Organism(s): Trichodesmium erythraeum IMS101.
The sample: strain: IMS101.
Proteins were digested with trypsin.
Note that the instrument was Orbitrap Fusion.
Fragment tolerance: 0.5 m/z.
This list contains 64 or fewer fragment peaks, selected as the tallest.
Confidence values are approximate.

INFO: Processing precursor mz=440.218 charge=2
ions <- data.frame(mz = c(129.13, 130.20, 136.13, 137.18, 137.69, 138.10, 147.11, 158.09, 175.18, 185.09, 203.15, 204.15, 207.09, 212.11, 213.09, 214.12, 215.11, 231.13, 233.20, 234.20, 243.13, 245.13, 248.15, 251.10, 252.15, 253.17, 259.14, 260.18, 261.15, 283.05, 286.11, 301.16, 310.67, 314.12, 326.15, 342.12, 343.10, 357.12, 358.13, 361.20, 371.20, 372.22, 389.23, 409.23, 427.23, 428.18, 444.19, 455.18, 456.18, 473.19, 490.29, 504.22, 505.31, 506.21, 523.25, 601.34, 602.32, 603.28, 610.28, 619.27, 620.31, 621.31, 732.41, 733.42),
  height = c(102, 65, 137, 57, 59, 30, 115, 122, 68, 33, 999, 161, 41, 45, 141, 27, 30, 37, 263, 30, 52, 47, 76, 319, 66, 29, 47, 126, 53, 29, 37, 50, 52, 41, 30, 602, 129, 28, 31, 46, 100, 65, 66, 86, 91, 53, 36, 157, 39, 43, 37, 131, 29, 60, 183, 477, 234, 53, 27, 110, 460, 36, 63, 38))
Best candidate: FMPDEIK (almost certain, 99%)
Modifications: none; Molecular formula: C40H62N8O12S; Theoretical neutral mass: 878.4208 Da; Intensity explained: 33%; Backbone bonds with an ion: 6 of 6; From protein: DUF2267 domain-containing protein (Tery_1989, Q113T4); Protein's organism: Trichodesmium erythraeum; Precursor neutral mass: 878.421 Da; Stretches of unproven order: none
Matched peaks:
y1	147.11
y2	260.18
y3	389.23
y4	504.22
y5	601.34
y6	732.41
b5	620.31
y1-H2O	129.13
y2-NH3	243.13
y3-H2O	371.20
b3-H2O	358.13
b4-H2O	473.19
a2	251.10
y4 isotope	505.31
y5 isotope	602.32
b5 isotope	621.31